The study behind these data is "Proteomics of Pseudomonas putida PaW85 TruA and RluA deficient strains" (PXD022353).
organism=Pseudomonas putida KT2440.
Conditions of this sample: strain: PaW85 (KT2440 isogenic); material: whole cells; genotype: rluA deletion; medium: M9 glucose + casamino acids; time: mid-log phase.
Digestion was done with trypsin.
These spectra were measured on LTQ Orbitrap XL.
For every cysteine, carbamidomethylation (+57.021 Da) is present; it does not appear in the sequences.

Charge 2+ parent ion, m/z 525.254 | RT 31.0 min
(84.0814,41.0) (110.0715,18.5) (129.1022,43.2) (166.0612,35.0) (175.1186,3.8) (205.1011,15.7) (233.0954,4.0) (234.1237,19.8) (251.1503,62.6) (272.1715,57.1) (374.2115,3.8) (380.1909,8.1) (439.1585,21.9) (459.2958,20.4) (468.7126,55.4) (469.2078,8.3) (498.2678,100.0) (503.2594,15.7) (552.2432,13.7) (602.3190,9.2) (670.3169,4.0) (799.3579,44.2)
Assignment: IHEGDPEPR
Estimated confidence: 0.99
Modified residues: none
Chemical formula: C44H68N14O16
Bond coverage: 6 of 8
Protein match: tRNA-dihydrouridine synthase B (dusB, Q88DK5)
Protein positions: 62-70
Order taken from the database: G4-D5, P6-E7
Peaks accounted for:
175.12  y1+
272.17  y2+
498.27  y4+
670.32  y6+
799.36  y7+
468.71  y8++
251.15  b2+
380.19  b3+
552.24  b5+
439.16  internal HEGD
110.07  H immonium